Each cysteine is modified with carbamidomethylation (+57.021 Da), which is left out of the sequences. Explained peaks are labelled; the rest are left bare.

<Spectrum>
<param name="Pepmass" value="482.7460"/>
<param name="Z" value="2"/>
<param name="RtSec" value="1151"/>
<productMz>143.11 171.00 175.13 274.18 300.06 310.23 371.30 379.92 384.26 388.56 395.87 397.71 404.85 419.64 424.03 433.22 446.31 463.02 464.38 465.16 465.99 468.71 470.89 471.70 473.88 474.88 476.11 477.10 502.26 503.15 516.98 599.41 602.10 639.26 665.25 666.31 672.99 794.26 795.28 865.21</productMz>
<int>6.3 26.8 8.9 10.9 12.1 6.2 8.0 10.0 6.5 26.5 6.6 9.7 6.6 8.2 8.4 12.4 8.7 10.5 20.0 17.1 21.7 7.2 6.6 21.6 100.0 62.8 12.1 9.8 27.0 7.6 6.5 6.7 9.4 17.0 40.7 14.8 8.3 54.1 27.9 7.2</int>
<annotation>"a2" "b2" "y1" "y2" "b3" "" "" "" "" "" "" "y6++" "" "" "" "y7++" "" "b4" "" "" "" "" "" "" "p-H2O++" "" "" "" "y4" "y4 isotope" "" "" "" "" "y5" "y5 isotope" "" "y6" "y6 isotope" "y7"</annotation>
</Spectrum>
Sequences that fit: {"VAEYNNVR": "99%"}
Modifications: none
Theoretical neutral mass: 963.4774 Da
Share of listed intensity explained: 54%
Backbone bonds with an ion: 6 of 7

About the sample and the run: Digested with trypsin. Acquired with CID fragmentation. Low-resolution MS/MS; allow 0.5 m/z on fragment masses.